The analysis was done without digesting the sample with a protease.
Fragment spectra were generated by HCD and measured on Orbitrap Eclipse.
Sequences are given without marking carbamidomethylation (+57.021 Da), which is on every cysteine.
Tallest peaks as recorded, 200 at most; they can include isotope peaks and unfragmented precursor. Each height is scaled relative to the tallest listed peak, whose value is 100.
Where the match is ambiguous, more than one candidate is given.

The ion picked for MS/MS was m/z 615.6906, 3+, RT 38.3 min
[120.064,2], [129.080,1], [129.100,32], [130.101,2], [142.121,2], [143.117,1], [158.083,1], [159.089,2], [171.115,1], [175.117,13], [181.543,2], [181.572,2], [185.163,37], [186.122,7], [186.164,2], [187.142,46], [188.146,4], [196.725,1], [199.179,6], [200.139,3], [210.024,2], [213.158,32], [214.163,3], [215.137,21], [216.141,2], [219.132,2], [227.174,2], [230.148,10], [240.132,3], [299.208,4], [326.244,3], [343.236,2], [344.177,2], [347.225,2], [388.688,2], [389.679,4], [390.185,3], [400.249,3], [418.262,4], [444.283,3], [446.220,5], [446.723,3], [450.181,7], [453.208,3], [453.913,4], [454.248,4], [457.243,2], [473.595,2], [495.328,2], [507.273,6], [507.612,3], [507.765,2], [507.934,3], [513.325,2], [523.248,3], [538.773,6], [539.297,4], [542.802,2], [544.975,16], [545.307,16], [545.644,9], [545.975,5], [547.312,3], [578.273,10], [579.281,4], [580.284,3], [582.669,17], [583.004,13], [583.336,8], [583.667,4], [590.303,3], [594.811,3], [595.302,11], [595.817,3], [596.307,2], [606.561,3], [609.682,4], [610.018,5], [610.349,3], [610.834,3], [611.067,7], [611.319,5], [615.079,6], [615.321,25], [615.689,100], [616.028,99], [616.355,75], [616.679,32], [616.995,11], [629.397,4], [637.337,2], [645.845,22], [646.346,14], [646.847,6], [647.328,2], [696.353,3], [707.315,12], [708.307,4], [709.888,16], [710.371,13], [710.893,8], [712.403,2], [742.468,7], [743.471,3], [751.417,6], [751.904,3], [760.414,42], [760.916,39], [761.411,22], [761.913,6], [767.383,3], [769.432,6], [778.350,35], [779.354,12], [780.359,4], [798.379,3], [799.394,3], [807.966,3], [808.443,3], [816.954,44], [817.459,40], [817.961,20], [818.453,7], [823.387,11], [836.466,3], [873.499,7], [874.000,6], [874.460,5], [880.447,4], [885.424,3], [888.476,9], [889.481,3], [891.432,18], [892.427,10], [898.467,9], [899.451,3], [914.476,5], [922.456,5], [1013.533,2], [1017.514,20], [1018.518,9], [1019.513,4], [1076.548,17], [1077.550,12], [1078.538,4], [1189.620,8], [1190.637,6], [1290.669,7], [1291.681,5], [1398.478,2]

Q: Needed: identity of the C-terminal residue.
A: Arginine (R).

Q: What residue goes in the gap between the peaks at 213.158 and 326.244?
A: They sit 113.086 apart, and that matches leucine or isoleucine (L/I) (residue mass 113.084).

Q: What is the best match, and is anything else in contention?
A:
  VLITKTLGKIAEKCDR (confidence 0.99)

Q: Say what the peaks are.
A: 175.12 -> y1 | 450.18 -> y3 | 578.27 -> y4 | 707.32 -> y5 | 778.35 -> y6 | 389.68 -> y6++ | 891.43 -> y7 | 446.22 -> y7++ | 1076.55 -> y9 | 538.77 -> y9++ | 1189.62 -> y10 | 1290.67 -> y11 | 645.85 -> y11++ | 709.89 -> y12++ | 760.41 -> y13++ | 816.95 -> y14++ | 544.98 -> y14+++ | 873.50 -> y15++ | 582.67 -> y15+++ | 213.16 -> b2 | 326.24 -> b3 | 637.34 -> y11-NH3++ | 751.42 -> y13-H2O++ | 751.90 -> y13-NH3++ | 807.97 -> y14-H2O++ | 808.44 -> y14-NH3++ | 185.16 -> a2 | 609.68 -> precursor-H2O+++ | 615.69 -> precursor+++ | 186.12 -> int GK | 199.18 -> int LI-CO | 227.17 -> int LI | 230.15 -> int TK | 299.21 -> int LGK | 444.28 -> int ITKT | 186.16 -> a2 M+1 | 214.16 -> b2 M+1 | 446.72 -> y7++ M+1 | 545.31 -> y14+++ M+1 | 545.64 -> y14+++ M+2 | 545.98 -> y14+++ M+3 | 579.28 -> y4 M+1 | 580.28 -> y4 M+2 | 583.00 -> y15+++ M+1 | 583.34 -> y15+++ M+2 | 583.67 -> y15+++ M+3 | 610.02 -> precursor-H2O+++ M+1 | 610.35 -> precursor-H2O+++ M+2 | 616.03 -> precursor+++ M+1 | 646.35 -> y11++ M+1 | 646.85 -> y11++ M+2 | 760.92 -> y13++ M+1 | 761.41 -> y13++ M+2 | 761.91 -> y13++ M+3 | 779.35 -> y6 M+1 | 780.36 -> y6 M+2 | 817.46 -> y14++ M+1 | 817.96 -> y14++ M+2 | 874.00 -> y15++ M+1 | 1077.55 -> y9 M+1 | 1291.68 -> y11 M+1
Probable second peptide in the scan: TLEGGNLEAKVT [z=2] - 120.06 -> y1 | 215.14 -> b2 | 219.13 -> y2 | 347.23 -> y3 | 418.26 -> y4 | 885.42 -> b9 | 888.48 -> y9 | 1017.51 -> y10